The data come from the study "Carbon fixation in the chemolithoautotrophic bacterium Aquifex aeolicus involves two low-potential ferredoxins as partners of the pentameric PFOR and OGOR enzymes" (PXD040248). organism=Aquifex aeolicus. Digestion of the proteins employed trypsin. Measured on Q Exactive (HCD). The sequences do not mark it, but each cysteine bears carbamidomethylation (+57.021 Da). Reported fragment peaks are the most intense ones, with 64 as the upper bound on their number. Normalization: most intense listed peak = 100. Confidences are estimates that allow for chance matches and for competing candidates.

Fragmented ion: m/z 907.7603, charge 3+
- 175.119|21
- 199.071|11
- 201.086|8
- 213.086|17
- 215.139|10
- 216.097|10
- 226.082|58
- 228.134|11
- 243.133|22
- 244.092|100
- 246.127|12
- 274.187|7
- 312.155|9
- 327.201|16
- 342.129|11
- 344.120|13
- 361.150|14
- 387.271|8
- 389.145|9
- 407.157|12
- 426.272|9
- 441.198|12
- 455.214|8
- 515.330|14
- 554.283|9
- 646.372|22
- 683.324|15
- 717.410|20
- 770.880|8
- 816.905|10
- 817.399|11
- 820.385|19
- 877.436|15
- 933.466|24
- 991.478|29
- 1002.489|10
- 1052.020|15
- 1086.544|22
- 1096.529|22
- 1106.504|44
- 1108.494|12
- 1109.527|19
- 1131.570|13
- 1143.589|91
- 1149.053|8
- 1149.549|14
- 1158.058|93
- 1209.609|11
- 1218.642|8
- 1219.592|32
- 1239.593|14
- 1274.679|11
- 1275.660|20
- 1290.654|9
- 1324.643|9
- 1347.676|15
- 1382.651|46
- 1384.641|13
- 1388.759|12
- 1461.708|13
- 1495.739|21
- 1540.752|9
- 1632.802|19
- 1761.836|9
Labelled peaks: b2+ (244.092), y19++ (1158.058), b2-H2O+ (226.082), y11+ (1382.651), y9+ (1106.504), y10+ (1219.592), y8+ (991.478), internal EL (243.133), y5+ (646.372), y12+ (1495.739), y1+ (175.119), y6+ (717.410), y13+ (1632.802), y18++ (1109.527), internal PD (213.086), y17++ (1052.020), y11-NH3++ (683.324), y7+ (877.436), y4+ (515.330), y19-NH3++ (1149.549), y20++ (1239.593), internal PDVE (441.198), b3+ (407.157), y13++ 13C (817.399), a2+ (216.097), y16++ (1002.489), y13++ (816.905), internal EL-CO (215.139), b3-H2O+ (389.145), y14+ (1761.836), internal PDV (312.155), internal PDVEL (554.283), y3+ (387.271), y19-H2O++ (1149.053), y2+ (274.187)
Match: ENYPDVELEHLYIDNCAMQLVR
Estimated confidence: 99%
Also possible: none close
Mass error: +0.6 ppm
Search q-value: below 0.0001
Source protein: 3-isopropylmalate dehydrogenase (leuB, O66607)
Neutral mass: 2720.259 Da
Order taken from the database: E1-N2, E7-L8